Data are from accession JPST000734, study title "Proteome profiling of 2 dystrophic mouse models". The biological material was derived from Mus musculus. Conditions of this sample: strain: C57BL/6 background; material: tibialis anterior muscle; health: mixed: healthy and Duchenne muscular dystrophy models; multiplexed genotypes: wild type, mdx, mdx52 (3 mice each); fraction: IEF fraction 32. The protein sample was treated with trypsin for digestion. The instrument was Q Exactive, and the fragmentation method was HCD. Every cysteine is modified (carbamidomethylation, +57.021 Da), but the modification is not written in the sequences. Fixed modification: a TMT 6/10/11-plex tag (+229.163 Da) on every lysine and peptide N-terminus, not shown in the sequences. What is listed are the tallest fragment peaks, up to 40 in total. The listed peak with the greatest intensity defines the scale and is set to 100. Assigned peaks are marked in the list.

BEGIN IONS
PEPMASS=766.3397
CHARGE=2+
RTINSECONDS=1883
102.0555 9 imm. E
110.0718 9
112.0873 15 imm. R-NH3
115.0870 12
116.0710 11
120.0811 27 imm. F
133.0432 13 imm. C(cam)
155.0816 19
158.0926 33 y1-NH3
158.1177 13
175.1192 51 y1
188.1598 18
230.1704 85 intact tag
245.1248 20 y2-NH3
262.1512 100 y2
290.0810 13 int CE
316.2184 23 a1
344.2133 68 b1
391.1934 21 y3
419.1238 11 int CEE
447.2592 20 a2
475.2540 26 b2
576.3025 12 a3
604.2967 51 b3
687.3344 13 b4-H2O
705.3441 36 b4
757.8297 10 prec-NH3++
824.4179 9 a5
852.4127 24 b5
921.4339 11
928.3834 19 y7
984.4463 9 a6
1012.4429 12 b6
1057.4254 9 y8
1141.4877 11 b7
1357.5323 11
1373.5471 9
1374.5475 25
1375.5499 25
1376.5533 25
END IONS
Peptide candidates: {"NMETFCEESR": "almost certain"}
PTMs: only the fixed ones
Molecular formula: C59[13C]4H99N16[15N]O23S2
Monoisotopic mass: 1530.6646 Da
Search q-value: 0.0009
From protein: Leucine--tRNA ligase, cytoplasmic (Lars1, Q8BMJ2)
Location: 551-560
Protein's organism: Mus musculus
Measured neutral mass: 1530.665 Da